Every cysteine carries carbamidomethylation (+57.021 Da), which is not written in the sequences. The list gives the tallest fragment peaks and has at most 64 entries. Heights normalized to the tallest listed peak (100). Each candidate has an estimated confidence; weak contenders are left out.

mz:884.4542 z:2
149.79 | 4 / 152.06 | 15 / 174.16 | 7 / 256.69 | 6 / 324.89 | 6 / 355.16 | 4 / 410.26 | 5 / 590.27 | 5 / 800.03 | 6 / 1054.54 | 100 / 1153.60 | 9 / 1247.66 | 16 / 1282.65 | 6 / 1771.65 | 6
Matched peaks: 1054.54 -> y9; 1153.60 -> y10; 1282.65 -> y11; 355.16 -> b4-H2O
Proposed peptide: GEVSLEVPENPLDIEK
P(correct): 60%
Alternatives: none

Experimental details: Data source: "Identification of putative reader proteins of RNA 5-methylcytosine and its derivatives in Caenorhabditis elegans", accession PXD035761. Organism(s): Caenorhabditis elegans. Experimental condition: material: whole worm lysate, RNA bait pulldown; time: gravid adult; medium: NGM plates with E. coli HB101. Enzymatic digestion was performed using trypsin. Mass spectrometer used: Q Exactive. Where isotope peaks gave a fragment's charge, it was converted to its singly charged m/z.